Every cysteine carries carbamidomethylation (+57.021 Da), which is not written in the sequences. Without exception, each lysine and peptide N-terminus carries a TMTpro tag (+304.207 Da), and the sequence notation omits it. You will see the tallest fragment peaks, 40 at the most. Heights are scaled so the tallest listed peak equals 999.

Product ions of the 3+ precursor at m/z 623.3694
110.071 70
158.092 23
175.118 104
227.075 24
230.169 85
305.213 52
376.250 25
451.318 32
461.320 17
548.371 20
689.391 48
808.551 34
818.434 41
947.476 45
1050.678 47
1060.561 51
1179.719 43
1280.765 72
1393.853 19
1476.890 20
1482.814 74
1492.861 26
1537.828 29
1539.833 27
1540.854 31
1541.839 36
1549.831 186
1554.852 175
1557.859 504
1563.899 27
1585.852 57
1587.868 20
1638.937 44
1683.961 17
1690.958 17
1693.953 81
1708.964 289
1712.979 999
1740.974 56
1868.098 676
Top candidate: AKIEETITQAR
P(correct): 90%
Modified residues: only the fixed ones
Monoisotopic mass: 1867.1024 Da
Cleavages seen: 8 of 10
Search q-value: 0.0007
From protein: Voltage-dependent calcium channel subunit alpha-2/delta-1 (Cacna2d1, P54290)
Peak labels: 158.092 = y1-NH3 | 175.118 = y1 | 305.213 = intact tag | 376.250 = b1 | 461.320 = b3²⁺ | 689.391 = y6 | 808.551 = b2 | 818.434 = y7 | 947.476 = y8 | 1050.678 = b4 | 1060.561 = y9 | 1179.719 = b5 | 1280.765 = b6 | 1393.853 = b7 | 1476.890 = b8-H2O | 1492.861 = y10 | 1868.098 = precursor

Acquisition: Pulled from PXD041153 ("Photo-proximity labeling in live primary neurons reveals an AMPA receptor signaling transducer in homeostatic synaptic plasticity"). The sample material stems from Rattus norvegicus. Photo-proximity labeling with antibody-conjugated flavin photocatalysts was used in live primary rat neurons to biotinylate and recover proteins near the GluA1 subunit of AMPA receptors. Enriched proteins were quantified by TMT multiplexed proteomics to find interactors, leading to a calcium sensor involved in homeostatic plasticity. Conditions of this sample: material: primary neurons. The peptides result from digestion with trypsin. Instrument: Orbitrap Exploris 480. Peaks come from MaxQuant's processed lists, in which most multiply charged fragments are given as 1+.